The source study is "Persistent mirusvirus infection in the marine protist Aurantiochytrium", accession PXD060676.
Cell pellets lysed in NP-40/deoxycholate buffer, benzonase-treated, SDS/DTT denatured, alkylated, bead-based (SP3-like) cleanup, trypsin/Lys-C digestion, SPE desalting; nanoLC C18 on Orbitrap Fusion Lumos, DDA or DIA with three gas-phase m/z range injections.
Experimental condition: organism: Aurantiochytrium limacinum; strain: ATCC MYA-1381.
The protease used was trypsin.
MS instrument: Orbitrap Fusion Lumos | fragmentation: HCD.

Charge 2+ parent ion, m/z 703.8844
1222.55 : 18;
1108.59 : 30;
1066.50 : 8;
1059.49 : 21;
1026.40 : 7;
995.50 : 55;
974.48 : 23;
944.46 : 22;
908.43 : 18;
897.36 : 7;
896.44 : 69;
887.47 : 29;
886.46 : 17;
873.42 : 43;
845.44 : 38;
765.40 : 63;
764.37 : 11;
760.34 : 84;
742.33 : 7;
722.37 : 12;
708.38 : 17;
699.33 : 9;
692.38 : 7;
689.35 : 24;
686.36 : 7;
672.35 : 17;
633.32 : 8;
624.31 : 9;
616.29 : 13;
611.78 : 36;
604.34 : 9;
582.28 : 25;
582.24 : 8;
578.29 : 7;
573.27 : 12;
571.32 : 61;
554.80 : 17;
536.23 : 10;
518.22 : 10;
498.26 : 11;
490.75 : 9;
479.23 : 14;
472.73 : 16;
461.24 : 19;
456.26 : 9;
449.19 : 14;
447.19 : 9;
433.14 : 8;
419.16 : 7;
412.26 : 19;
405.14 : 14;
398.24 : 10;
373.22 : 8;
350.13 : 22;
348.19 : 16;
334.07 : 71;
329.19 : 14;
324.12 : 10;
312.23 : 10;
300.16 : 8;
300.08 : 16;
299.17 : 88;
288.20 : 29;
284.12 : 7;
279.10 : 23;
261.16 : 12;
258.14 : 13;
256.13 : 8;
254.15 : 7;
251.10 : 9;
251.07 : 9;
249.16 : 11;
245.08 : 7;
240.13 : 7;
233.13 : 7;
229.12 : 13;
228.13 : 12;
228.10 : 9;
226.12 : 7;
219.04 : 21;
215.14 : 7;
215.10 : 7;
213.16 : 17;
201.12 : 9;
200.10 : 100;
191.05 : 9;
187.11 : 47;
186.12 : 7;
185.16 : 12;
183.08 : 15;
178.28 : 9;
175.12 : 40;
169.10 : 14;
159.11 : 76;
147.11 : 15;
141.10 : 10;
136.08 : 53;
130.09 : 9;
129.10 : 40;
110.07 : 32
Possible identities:
#1 AQVIVMGHPGEIR [very high, 99%]
PTMs: none
Matched intensity: 34%
Cleavages seen: 9 of 12
Measured neutral mass: 1405.754 Da
Termini: one end was not made by the enzyme
What each peak is: 200.10 = b2 | 299.17 = b3 | 896.44 = y8 | 765.40 = y7 | 571.32 = y5 | 995.50 = y9 | 175.12 = y1 | 110.07 = imm H | 1108.59 = y10 | 288.20 = y2 | 412.26 = b4 | 554.80 = y10^2 | 708.38 = y6 | 183.08 = b2-17 | 498.26 = y9^2 | 312.23 = internal VIV | 456.26 = y4-18 | 604.34 = y11^2 | 300.16 = internal GEI | 284.12 = internal PGE